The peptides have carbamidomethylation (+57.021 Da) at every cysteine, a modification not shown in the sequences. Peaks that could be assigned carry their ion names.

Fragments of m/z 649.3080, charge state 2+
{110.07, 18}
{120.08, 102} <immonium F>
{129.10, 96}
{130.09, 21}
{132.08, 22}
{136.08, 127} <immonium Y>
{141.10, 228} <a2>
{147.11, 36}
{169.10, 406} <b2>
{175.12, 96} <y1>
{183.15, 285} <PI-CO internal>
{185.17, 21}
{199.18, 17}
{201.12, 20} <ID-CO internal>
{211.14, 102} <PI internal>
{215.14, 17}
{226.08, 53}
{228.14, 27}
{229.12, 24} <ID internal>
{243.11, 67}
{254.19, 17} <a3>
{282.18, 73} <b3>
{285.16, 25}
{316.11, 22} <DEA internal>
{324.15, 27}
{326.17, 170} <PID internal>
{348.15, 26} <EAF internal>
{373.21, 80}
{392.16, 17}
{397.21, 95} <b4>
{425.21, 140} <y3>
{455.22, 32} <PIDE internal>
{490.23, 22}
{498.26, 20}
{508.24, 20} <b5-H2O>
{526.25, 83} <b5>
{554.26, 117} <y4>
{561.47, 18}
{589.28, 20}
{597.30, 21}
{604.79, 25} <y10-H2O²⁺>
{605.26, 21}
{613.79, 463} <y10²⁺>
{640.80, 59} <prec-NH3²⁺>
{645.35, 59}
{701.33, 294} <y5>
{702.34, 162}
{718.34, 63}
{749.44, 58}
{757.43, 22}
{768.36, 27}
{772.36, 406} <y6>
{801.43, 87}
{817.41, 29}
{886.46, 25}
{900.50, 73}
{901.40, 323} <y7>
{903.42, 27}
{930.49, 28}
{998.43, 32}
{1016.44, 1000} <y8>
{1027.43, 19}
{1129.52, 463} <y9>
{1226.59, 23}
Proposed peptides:
  APIDEAFESYR (99%)
Elemental formula: C58H84N14O20
Bonds covered: 9 of 10
Protein: E3 ubiquitin-protein ligase TRIM4 (TRIM4, Q9C037)
Residues: 121-131
Protein's organism: Homo sapiens
Neutral mass: 1296.601 Da
Residues the ladder does not order: S9-Y10

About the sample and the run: The sample material stems from Homo sapiens. The method of fragmentation was HCD.